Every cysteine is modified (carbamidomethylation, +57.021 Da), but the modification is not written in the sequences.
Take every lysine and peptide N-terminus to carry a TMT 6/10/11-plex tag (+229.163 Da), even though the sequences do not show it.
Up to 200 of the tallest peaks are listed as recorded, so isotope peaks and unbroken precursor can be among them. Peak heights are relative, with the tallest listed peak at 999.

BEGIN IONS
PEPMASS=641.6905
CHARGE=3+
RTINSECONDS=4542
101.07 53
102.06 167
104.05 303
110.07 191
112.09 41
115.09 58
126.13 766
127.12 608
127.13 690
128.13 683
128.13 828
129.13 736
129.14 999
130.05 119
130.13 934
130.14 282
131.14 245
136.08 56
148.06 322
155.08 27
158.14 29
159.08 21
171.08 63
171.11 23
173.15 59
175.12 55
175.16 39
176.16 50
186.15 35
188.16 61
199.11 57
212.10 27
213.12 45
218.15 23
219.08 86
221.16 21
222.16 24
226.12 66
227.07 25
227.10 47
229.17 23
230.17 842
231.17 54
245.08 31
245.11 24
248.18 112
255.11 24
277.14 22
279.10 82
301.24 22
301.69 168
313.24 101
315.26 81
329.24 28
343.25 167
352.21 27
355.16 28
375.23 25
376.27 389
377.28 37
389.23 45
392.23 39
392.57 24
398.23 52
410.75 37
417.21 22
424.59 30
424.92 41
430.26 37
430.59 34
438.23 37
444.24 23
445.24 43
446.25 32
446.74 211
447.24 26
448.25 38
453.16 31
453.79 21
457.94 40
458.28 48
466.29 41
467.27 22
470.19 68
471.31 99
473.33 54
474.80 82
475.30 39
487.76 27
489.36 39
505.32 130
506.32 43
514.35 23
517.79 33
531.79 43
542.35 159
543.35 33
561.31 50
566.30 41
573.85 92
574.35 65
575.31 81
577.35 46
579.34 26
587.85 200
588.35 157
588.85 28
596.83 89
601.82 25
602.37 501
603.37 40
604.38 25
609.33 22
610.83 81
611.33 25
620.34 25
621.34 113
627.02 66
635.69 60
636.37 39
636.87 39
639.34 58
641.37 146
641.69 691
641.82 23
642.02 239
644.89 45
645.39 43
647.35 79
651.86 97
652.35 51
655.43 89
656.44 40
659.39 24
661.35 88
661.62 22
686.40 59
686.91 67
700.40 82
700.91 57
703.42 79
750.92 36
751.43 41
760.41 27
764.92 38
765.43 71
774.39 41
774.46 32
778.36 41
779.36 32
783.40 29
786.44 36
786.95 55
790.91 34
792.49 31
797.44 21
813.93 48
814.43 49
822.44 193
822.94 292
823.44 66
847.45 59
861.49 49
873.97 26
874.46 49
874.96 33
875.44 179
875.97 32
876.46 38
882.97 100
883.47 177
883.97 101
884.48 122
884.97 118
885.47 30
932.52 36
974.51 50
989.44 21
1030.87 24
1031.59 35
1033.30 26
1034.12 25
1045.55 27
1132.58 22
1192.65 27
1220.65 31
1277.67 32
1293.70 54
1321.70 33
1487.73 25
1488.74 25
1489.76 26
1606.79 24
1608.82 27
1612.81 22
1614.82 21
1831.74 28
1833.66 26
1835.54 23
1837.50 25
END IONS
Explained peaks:
102.06 immonium E
112.09 immonium R-NH3
126.13 reporter
127.12 reporter
127.13 reporter
128.13 reporter
128.13 reporter
129.13 reporter
129.14 reporter
130.13 reporter
130.14 reporter
131.14 reporter
136.08 immonium Y
230.17 whole tag
231.17 whole tag isotope
301.69 y3++
315.26 a1+
343.25 b1+
352.21 y4++
376.27 y1+
377.28 y1+ isotope
389.23 b4++
438.23 b5-NH3++
446.74 b5++
447.24 b5++ isotope
487.76 b6-NH3++
505.32 y2+
506.32 y2+ isotope
531.79 b7++
566.30 b8-H2O++
575.31 b8++
601.82 b9-H2O++
602.37 y3+
603.37 y3+ isotope
610.83 b9++
611.33 b9++ isotope
621.34 b3+
635.69 precursor-H2O+++
641.69 precursor+++
642.02 precursor+++ isotope
651.86 y10++
652.35 b10-H2O++
661.35 b10++
703.42 y4+
760.41 b4-NH3+
774.39 b12++
774.46 y5+
790.91 y12++
861.49 y6+
874.46 b5-H2O+
875.44 b5-NH3+
932.52 y7+
974.51 b6-NH3+
1031.59 y8+
1045.55 b7-NH3+
1132.58 b8-NH3+
1192.65 a9+
1220.65 b9+
1293.70 a10+
1321.70 b10+
ID: LYDRDVASATPEK
Confidence: almost certain, 99%
PTMs: only the fixed ones | Monoisotopic mass: 1922.0515 Da | Explained intensity: 61% | Backbone bonds with an ion: 11 of 12 | From protein: Polymerase delta-interacting protein 2 (Poldip2, Q91VA6) | Position in protein: 102-114 | Residues the ladder does not order: Y2-D3

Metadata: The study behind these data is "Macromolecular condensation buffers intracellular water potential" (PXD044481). Organism: Mus musculus. The sample: material: primary lung fibroblasts; tmt channels: control, hypoosmotic, hyperosmotic, low temperature, high temperature (duplicates) mixed in one run. The protease here was trypsin. Which instrument and fragmentation? Q Exactive and HCD.